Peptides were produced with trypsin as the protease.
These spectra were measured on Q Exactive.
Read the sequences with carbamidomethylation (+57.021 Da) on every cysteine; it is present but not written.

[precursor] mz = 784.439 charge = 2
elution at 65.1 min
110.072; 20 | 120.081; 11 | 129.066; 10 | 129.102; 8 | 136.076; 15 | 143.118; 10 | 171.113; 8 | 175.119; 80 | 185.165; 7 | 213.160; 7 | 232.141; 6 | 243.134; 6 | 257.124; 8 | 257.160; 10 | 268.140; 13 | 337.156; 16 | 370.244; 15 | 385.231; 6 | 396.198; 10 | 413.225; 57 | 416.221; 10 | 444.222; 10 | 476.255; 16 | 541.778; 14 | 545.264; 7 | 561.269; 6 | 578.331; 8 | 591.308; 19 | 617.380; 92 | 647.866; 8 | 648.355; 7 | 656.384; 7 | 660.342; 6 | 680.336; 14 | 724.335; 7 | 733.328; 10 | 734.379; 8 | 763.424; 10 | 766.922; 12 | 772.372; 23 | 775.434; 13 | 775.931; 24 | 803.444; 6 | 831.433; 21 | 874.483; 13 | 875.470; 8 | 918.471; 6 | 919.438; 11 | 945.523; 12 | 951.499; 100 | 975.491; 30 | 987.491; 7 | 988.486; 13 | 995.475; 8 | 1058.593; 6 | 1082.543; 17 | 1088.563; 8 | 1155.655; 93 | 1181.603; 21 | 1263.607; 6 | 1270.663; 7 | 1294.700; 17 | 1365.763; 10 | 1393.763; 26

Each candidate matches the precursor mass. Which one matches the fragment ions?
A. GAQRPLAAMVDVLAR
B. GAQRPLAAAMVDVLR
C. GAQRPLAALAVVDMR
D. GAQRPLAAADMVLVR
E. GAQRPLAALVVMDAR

GAQRPLAAADMVLVR, choice D. Match counts for b and y ions: 12 for A, 14 for B, 12 for C, 20 for D and 12 for E.

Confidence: almost certain, 99%
Assignments: 129.066 b2, 175.119 y1, 185.165 int VL-CO, 213.160 int VL, 257.124 b3, 257.160 y2-NH3, 370.244 y3-NH3, 385.231 a4, 396.198 b4-NH3, 413.225 b4, 476.255 b10++, 541.778 b11++, 578.331 y11++, 591.308 b12++, 617.380 y5, 647.866 y12-NH3++, 656.384 y12++, 775.434 parent-H2O++, 775.931 parent-NH3++, 803.444 y7, 874.483 y8, 945.523 y9, 951.499 b10, 1058.593 y10, 1082.543 b11, 1155.655 y11, 1181.603 b12, 1294.700 b13, 1365.763 a14, 1393.763 b14